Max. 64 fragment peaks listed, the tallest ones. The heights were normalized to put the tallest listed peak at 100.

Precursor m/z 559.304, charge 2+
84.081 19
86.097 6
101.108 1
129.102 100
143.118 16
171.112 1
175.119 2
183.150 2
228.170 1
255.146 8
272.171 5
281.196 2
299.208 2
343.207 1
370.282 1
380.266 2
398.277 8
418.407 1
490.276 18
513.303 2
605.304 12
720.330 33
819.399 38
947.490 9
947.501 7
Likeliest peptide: GLKVDDFAPR
Estimated confidence: 99%
PTMs: none | Calculated monoisotopic mass: 1116.5928 Da | Backbone bonds with an ion: 8 of 9 | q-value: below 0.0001 | Protein's organism: Nitrososphaera viennensis | Observed mass: 1116.593 Da | Order not fixed by the main ion series: G1-L2
Ion assignments: [(175.119, "y1 +R"), (272.171, "y2 +P"), (343.207, "y3 +A"), (490.276, "y4 +F"), (605.304, "y5 +D"), (720.330, "y6 +D"), (819.399, "y7 +V"), (947.490, "y8 +K"), (171.112, "b2 +GL"), (299.208, "b3 +K"), (398.277, "b4 +V"), (513.303, "b5 +D"), (255.146, "y2-NH3"), (281.196, "b3-H2O"), (380.266, "b4-H2O"), (143.118, "a2"), (370.282, "a4"), (228.170, "internal KV"), (84.081, "imm K-NH3"), (86.097, "imm L/I"), (101.108, "imm K")]

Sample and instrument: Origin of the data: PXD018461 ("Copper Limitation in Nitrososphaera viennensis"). The origin of the sample is Nitrososphaera viennensis EN76. Digest: trypsin. Instrument: Q Exactive Plus. Processing: isotope clusters collapsed and converted to charge 1; other peaks left as measured.